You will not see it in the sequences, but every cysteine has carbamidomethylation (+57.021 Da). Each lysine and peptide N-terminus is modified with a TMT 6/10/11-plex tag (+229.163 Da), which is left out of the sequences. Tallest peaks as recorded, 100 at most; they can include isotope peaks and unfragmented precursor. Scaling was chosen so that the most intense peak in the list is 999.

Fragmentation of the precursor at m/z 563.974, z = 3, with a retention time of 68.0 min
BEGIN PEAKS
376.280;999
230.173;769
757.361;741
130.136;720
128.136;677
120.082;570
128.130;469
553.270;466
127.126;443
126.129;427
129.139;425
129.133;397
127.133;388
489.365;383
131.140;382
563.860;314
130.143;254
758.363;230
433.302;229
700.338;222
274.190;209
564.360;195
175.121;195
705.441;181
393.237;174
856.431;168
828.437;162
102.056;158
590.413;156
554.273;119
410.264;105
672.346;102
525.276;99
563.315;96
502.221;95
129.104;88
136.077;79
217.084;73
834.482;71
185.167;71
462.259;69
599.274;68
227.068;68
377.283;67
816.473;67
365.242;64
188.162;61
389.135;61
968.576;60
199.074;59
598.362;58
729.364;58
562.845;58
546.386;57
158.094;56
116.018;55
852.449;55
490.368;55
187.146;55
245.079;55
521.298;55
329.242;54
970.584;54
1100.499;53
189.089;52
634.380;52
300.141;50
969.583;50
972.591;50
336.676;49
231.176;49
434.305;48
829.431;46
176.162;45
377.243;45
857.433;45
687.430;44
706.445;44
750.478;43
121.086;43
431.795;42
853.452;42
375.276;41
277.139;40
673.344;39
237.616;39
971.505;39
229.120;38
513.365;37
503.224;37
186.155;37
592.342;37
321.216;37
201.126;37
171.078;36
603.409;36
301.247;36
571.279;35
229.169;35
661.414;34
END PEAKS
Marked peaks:
376.280	y1 +K
489.365	y2 +L
590.413	y3 +T
705.441	y4 +D
834.482	y5 +E
393.237	b1 +Y
553.270	b2 +C
700.338	b3 +F
757.361	b4 +G
856.431	b5 +V
1100.499	b7 +ED
687.430	y4-H2O
816.473	y5-H2O
365.242	a1
525.276	a2
672.346	a3
729.364	a4
828.437	a5
189.089	internal DT-CO
199.074	internal DT-H2O
201.126	internal VE-CO
217.084	internal DT
227.068	internal ED-H2O
229.120	internal VE
245.079	internal ED
102.056	imm. E
120.082	imm. F
136.077	imm. Y
230.173	tag ion
126.129	reporter
127.126	reporter
127.133	reporter
128.130	reporter
128.136	reporter
129.133	reporter
129.139	reporter
130.136	reporter
130.143	reporter
131.140	reporter
121.086	imm. F isotope
231.176	tag ion isotope
377.283	y1 isotope
490.368	y2 isotope
554.273	b2 isotope
673.344	a3 isotope
706.445	y4 isotope
758.363	b4 isotope
857.433	b5 isotope
Top candidate: YCFGVEDTLK (99%)
PTMs: only the fixed ones
Chemical formula: C71[13C]8H122N14[15N]2O22S
Matched intensity: 76%
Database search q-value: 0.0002
Neutral mass: 1688.900 Da

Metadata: Experimental condition: organism: Mus musculus; material: skin; treatment: vehicle (propylene glycol, ethanol, water); time: 1 week; fraction: 4. The protein sample was treated with trypsin for digestion. Peptides were fragmented with HCD and the spectra were recorded on Q Exactive.